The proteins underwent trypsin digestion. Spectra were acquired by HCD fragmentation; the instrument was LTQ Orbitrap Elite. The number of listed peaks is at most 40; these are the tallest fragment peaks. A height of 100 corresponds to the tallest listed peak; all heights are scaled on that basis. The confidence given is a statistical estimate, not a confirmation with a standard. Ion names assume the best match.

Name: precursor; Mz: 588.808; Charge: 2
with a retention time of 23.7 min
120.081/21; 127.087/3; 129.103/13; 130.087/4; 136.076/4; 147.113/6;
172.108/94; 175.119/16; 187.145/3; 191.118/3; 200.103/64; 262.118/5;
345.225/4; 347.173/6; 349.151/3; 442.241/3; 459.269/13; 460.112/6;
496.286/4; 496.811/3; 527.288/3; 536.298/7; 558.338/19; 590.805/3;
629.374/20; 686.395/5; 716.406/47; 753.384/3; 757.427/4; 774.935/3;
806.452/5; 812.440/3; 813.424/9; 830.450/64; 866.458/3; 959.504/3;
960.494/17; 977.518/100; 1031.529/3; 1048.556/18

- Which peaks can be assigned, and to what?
  y1 = 175.119, y3 = 345.225, y4 = 459.269, y5 = 558.338, y6 = 629.374, y7 = 716.406, y8 = 830.450, y9 = 977.518, y10 = 1048.556, b2 = 200.103, b3 = 347.173, y4-NH3 = 442.241, y8-H2O = 812.440, y8-NH3 = 813.424, y9-H2O = 959.504, y9-NH3 = 960.494, y10-NH3 = 1031.529, a2 = 172.108, internal-FN = 262.118, internal-FNS = 349.151, immonium F = 120.081

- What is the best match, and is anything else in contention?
  [Carbamidomethyl]-AAFNSAVNAVR
Match probability: 0.85

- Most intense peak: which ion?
  It is y9 at m/z 977.518: the last 9 residues (FNSAVNAVR), charge 1+.

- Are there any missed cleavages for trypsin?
  It has none.

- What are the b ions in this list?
  b2 and b3.